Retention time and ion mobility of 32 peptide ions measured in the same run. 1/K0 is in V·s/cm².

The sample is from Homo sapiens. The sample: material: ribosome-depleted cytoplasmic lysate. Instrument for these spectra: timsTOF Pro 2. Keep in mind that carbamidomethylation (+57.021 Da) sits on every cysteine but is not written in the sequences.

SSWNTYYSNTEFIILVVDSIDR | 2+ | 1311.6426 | 105.6 min | 1.337
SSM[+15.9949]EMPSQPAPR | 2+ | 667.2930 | 24.0 min | 0.903
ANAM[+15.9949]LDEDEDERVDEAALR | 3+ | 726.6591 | 45.7 min | 0.906
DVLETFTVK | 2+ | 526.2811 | 70.3 min | 0.848
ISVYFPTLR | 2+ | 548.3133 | 82.8 min | 0.860
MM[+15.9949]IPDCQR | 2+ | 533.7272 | 31.4 min | 0.821
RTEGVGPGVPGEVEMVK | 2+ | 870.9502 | 52.5 min | 1.062
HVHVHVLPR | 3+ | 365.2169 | 16.6 min | 0.743
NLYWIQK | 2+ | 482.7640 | 58.1 min | 0.795
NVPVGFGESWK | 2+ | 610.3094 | 64.9 min | 0.898
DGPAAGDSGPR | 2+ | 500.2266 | 11.3 min | 0.818
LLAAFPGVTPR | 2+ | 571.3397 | 74.9 min | 0.910
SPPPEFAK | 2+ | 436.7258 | 25.2 min | 0.788
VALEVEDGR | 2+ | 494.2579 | 35.4 min | 0.798
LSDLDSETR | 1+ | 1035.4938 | 22.3 min | 1.128
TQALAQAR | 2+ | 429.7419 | 13.2 min | 0.788
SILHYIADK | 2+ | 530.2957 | 46.5 min | 0.860
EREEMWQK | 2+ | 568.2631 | 18.6 min | 0.865
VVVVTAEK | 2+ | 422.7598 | 25.0 min | 0.756
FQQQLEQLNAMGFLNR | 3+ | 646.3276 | 90.9 min | 0.917
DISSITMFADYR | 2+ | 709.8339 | 89.4 min | 0.984
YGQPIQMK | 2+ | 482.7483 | 31.6 min | 0.794
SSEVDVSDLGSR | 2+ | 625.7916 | 39.9 min | 0.910
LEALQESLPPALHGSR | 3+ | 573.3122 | 64.4 min | 0.783
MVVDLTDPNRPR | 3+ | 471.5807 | 46.6 min | 0.763
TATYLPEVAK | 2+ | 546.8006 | 50.4 min | 0.849
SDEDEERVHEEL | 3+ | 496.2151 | 28.2 min | 0.745
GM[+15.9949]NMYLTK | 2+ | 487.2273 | 28.1 min | 0.793
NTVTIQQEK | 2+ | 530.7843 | 17.8 min | 0.845
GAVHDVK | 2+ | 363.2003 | 8.0 min | 0.722
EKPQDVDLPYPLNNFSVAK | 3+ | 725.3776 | 85.9 min | 0.887
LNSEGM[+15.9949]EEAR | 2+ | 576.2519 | 10.2 min | 0.868